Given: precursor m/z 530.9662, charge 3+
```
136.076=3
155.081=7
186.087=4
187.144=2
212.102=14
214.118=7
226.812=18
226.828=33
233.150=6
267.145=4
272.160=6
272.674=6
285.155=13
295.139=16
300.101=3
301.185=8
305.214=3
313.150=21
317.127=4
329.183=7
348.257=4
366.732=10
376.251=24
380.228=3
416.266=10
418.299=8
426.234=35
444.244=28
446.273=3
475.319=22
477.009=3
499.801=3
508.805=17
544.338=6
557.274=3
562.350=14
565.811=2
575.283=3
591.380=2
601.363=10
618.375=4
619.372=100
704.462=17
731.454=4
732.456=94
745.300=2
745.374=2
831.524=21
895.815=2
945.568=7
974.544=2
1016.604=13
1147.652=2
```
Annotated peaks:
  233.15 y2
  444.24 y5
  575.28 y6
  376.25 b1
  475.32 b2
  562.35 b3
  619.37 b4
  732.46 b5
  831.52 b6
  945.57 b7
  1016.60 b8
  1147.65 b9
  272.16 y3-H2O
  329.18 y4-H2O
  426.23 y5-H2O
  557.27 y6-H2O
  544.34 b3-H2O
  601.36 b4-H2O
  348.26 a1
  591.38 a4
  704.46 a5
  155.08 int PG
  186.09 int NA
  212.10 int PGG
  214.12 int VN
  285.16 int VNA
  313.15 int PGGT
  317.13 int NAM
  305.21 cleaved tag
Top candidate: (tmtpro)-AVSGLVNAMPGGTI
Confidence in the match: 0.99
Lower-ranked matches: none in contention
Mods: a TMTpro tag on the N-terminus | Chemical formula: C63[13C]7H120N16[15N]2O21S | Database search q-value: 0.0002 | Precursor neutral mass: 1589.877 Da | Residues whose order the peaks leave open: P10-G12, T13-I14

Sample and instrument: Proteins were subjected to digestion with trypsin. Measured on Orbitrap Fusion Lumos.